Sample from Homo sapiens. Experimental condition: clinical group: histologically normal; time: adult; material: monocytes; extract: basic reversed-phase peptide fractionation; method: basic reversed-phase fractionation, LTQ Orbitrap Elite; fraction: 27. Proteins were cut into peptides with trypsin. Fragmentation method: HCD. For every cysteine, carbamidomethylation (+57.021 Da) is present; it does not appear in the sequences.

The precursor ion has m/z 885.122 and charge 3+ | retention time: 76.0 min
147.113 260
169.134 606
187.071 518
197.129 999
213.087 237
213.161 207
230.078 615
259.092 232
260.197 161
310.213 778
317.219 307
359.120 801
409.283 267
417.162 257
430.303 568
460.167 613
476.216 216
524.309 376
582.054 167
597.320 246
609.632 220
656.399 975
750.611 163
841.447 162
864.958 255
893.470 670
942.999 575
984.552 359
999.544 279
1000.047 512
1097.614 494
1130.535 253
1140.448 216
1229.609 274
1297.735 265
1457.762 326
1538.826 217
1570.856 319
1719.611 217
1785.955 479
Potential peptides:
1. [+43.0058]-GEETPVIVGSALCALEGRDPELGLK [0.99]
Modified residues: carbamylation on the N-terminus | Calculated mass: 2652.3429 Da | Share of listed intensity explained: 78% | Cleavages seen: 16 of 24 | Species: Homo sapiens | Neutral mass: 2652.344 Da | Residues the ladder does not order: G1-E2, P5-V6, S10-A11, A14-E16, G17-D19, P20-E21
What each peak is: y1 at 147.113, int. PV-CO at 169.134, int. EG at 187.071, int. PV at 197.129, int. DP at 213.087, int. VI at 213.161, b2 at 230.078, int. EE at 259.092, y2 at 260.197, int. PVI at 310.213, y3 at 317.219, b3 at 359.120, int. PVIV at 409.283, y4 at 430.303, b4 at 460.167, y6 at 656.399, y16 2+ at 864.958, y17 2+ at 893.470, y18 2+ at 942.999, y9 at 984.552, y19 2+ at 999.544, y19 2+ 13C at 1000.047, y21 2+ at 1097.614, y12 at 1297.735, y13 at 1457.762, y14 at 1570.856